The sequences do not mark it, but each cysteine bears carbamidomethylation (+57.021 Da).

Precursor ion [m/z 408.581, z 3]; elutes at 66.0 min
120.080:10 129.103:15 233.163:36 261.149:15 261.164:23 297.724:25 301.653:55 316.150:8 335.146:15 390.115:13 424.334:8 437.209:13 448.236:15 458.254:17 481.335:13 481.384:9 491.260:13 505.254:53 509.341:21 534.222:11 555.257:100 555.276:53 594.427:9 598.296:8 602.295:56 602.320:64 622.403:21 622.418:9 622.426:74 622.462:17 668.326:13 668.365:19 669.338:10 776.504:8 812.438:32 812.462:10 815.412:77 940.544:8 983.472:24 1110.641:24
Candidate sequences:
1. LGLKPIPGICR, 0.99
Modified residues: only the fixed ones
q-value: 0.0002
Residues the ladder does not order: G2-L3, C10-R11
What each peak is:
y5^2	301.653
y2	335.146
y3	448.236
y4	505.254
b5	509.341
y5	602.320
b6	622.426
b8	776.504
y7	812.438
y8	940.544
y10	1110.641

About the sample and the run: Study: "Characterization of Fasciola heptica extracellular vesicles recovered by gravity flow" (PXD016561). The sample material stems from Fasciola hepatica. Sample conditions: material: extracellular vesicles from excretory-secretory products; time: adult stage, 5 h culture; extract: gravity flow dialysis isolation. Cleaved with trypsin.